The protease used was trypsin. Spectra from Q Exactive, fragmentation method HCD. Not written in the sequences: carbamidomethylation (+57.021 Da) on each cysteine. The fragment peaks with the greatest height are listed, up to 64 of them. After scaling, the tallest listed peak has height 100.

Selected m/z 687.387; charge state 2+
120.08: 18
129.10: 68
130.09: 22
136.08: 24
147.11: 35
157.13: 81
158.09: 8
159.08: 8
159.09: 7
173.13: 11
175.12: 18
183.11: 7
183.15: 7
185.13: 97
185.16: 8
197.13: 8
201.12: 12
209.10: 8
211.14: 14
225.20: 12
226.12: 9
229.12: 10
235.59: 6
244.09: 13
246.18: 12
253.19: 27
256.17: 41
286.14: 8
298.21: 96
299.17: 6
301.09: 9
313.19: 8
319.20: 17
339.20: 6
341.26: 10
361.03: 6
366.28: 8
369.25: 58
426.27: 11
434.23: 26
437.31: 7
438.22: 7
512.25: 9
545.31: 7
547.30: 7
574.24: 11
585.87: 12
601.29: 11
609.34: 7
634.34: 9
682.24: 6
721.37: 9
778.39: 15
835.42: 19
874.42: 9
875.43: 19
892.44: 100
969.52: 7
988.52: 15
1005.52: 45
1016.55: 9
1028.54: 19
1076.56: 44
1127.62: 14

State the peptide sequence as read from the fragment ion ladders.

Neutral mass 1372.759 Da (precursor m/z 687.387, 2+).

y ladder, starting at 19.018 for water plus a proton, read from the C-terminus:
y1 147.11: +128.09 = K
y3 319.20: +172.09 = maybe A + T; order not shown
y4 434.23: +115.03 = D
y5 547.30: +113.07 = L/I
y6 634.34: +87.04 = S
y7 721.37: +87.03 = S
y8 778.39: +57.02 = G
y9 835.42: +57.03 = G
y10 892.44: +57.02 = G
y11 1005.52: +113.08 = L/I
y12 1076.56: +71.04 = A
From the final y ion to the full peptide (MH+): 297.21 = residues not identified by this step

Start at 1.007 (a proton) and follow the b series from the N-terminus:
b2 185.13: +184.12 = maybe A + L/I; order not shown
b3 298.21: +113.08 = L/I
b4 369.25: +71.04 = A

Reading, N- to C-terminus: [gap 184.12]LALGGGSSLD[gap 172.09]K (unresolved stretches are given as masses). Read L as L or I.

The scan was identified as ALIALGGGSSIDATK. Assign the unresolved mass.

AL weighs 184.121, for the gap of 184.12.
AT weighs 172.085, for the gap of 172.09.
Peptide mass: 1372.756 Da (calculated).

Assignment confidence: 99%
Fragment annotation: [(129.10, "y1-H2O"), (130.09, "y1-NH3"), (147.11, "y1"), (157.13, "a2"), (173.13, "int(SI-CO)"), (183.11, "int(SI-H2O)"), (185.13, "b2"), (201.12, "int(SI)"), (229.12, "int(ID)"), (298.21, "b3"), (319.20, "y3"), (341.26, "a4"), (369.25, "b4"), (434.23, "y4"), (547.30, "y5"), (634.34, "y6"), (721.37, "y7"), (778.39, "y8"), (835.42, "y9"), (874.42, "y10-H2O"), (892.44, "y10"), (1005.52, "y11"), (1076.56, "y12")]